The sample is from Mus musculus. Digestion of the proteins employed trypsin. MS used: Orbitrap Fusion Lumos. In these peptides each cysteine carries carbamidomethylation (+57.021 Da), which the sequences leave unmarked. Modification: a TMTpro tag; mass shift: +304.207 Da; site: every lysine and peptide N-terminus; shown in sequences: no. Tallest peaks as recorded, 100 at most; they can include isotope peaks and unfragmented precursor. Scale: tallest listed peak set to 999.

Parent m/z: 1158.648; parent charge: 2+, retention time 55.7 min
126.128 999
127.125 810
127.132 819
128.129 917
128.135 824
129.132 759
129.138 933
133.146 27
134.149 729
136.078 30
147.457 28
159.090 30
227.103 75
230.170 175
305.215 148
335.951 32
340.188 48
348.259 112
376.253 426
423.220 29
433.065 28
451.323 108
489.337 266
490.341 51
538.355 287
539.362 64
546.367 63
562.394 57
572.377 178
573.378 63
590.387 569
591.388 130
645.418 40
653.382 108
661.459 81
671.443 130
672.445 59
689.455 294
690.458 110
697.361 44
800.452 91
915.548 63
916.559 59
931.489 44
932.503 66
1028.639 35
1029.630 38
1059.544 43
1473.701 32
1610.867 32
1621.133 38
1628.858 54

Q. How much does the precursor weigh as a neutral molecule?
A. Taking the proton mass 1.00728 off the m/z and then multiplying by 2 gives 2315.281 Da.

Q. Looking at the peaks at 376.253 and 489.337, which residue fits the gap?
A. Difference 113.084, in line with leucine or isoleucine (L/I) (residue mass 113.084).

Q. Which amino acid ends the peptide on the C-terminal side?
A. K (lysine).

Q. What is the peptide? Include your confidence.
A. ALTVPELTQQMFDSK - almost certain, 99%

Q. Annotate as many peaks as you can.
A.
126.128: reporter ion
127.125: reporter ion
127.132: reporter ion
128.129: reporter ion
128.135: reporter ion
129.132: reporter ion
129.138: reporter ion
133.146: reporter ion
134.149: reporter ion
227.103: internal PE
305.215: cleaved tag
340.188: internal PEL
348.259: a1
376.253: b1
451.323: y1
489.337: b2
490.341: b2 isotope
538.355: y2
539.362: y2 isotope
562.394: a3
572.377: b3-H2O
573.378: b3-H2O isotope
590.387: b3
591.388: b3 isotope
653.382: y3
661.459: a4
671.443: b4-H2O
672.445: b4-H2O isotope
689.455: b4
690.458: b4 isotope
800.452: y4
915.548: b6
916.559: b6 isotope
931.489: y5
1028.639: b7
1059.544: y6